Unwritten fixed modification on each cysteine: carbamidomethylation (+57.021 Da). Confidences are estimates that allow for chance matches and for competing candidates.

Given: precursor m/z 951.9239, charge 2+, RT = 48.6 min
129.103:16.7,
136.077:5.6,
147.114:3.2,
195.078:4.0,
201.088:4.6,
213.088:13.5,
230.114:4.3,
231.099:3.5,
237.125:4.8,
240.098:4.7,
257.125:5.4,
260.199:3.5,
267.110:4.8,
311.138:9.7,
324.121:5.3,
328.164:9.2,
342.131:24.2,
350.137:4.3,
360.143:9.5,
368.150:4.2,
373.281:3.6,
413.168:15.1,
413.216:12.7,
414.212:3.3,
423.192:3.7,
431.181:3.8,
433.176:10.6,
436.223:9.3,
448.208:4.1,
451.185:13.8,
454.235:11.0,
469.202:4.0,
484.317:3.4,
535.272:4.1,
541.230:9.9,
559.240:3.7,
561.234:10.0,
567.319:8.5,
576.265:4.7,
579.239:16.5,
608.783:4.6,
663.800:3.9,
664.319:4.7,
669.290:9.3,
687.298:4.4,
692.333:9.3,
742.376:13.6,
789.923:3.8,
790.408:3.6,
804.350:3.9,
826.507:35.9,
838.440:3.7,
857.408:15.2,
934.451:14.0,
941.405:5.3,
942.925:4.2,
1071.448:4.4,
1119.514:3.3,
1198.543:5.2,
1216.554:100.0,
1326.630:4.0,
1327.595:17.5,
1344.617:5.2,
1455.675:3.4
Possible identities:
#1 ETEAQQPFDDSLEHEK, 0.99
Chemical formula: C80H119N21O33; Calculated monoisotopic mass: 1901.8279 Da; Share of listed intensity explained: 56%; Cleavages seen: 10 of 15; From protein: Mitogen-activated protein kinase 13 (MAPK13, O15264); Protein positions: 317-332; Measured neutral mass: 1901.833 Da; Residues the ladder does not order: E1-T2, F8-D9, S11-E13, H14-E15
Marked peaks:
m/z 147.114: y1
m/z 413.216: y3
m/z 742.376: y6
m/z 857.408: y7
m/z 1119.514: y9
m/z 1216.554: y10
m/z 608.783: y10²⁺
m/z 1344.617: y11
m/z 231.099: b2
m/z 360.143: b3
m/z 431.181: b4
m/z 559.240: b5
m/z 687.298: b6
m/z 129.103: y1-H2O
m/z 1198.543: y10-H2O
m/z 1327.595: y11-NH3
m/z 663.800: y11-H2O²⁺
m/z 213.088: b2-H2O
m/z 342.131: b3-H2O
m/z 413.168: b4-H2O
m/z 541.230: b5-H2O
m/z 669.290: b6-H2O
m/z 942.925: precursor-H2O²⁺
m/z 201.088: int EA
m/z 257.125: int QQ
m/z 267.110: int EH
m/z 328.164: int AQQ

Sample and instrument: The sample under study is from Homo sapiens. Peptide fragmentation: HCD.